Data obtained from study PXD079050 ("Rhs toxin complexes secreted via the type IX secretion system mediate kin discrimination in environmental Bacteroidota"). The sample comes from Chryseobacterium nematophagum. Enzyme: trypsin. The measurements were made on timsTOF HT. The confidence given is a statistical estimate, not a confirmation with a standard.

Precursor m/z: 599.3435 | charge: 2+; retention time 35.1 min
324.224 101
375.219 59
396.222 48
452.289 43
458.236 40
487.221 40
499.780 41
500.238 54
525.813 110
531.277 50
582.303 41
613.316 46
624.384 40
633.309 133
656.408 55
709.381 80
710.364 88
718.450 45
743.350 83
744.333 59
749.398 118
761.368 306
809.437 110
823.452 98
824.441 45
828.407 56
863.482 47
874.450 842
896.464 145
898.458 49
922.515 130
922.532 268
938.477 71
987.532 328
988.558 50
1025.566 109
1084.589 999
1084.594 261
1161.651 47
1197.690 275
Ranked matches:
1. IPIIQEEVEK, 99%
Theoretical neutral mass: 1196.6653 Da
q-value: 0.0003
Protein match: Chaperone protein DnaK (dnaK, A0A3M7LBM4)
Taxon: Chryseobacterium nematophagum
Labelled peaks: 324.224 b3; 375.219 y3; 452.289 internal PIIQ; 500.238 internal IQEE; 633.309 y5; 743.350 y6-H2O; 744.333 y6-NH3; 761.368 y6; 823.452 b7; 874.450 y7; 922.532 b8; 987.532 y8; 1084.589 y9